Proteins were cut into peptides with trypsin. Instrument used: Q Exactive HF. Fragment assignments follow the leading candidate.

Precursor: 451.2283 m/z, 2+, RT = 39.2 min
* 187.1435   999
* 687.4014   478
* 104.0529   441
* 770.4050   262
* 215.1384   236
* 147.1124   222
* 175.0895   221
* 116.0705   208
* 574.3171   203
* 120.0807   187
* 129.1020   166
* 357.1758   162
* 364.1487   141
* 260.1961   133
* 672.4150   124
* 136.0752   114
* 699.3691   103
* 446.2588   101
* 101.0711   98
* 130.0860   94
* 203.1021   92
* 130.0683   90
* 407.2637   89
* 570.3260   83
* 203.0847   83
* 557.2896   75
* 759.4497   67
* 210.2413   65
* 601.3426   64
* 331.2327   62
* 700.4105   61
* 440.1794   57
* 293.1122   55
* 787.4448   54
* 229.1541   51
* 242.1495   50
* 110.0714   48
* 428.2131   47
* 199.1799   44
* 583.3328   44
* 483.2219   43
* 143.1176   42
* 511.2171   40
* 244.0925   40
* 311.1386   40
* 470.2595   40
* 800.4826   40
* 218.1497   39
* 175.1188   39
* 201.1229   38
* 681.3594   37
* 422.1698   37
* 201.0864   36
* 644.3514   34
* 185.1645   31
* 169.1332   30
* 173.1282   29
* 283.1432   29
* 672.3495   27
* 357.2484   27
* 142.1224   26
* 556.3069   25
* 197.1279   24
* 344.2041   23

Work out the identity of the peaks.
104.0529 imm(M)
120.0807 imm(F)
129.1020 y1-H2O
130.0860 y1-NH3
136.0752 imm(Y)
147.1124 y1
175.0895 a2
203.0847 b2
260.1961 y2
364.1487 internal-AEY
407.2637 y3
422.1698 internal-EYF-H2O
440.1794 internal-EYF
511.2171 internal-AEYF
570.3260 y4
681.3594 y5-H2O
699.3691 y5
770.4050 y6

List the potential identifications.
MAEYFLK 0.99

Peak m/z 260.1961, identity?
m/z 260.1961: y2, the last 2 residues (LK), charge 1+.

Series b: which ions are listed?
b2.

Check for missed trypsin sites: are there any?
Missed sites: 0.

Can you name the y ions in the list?
y1, y2, y3, y4, y5 and y6.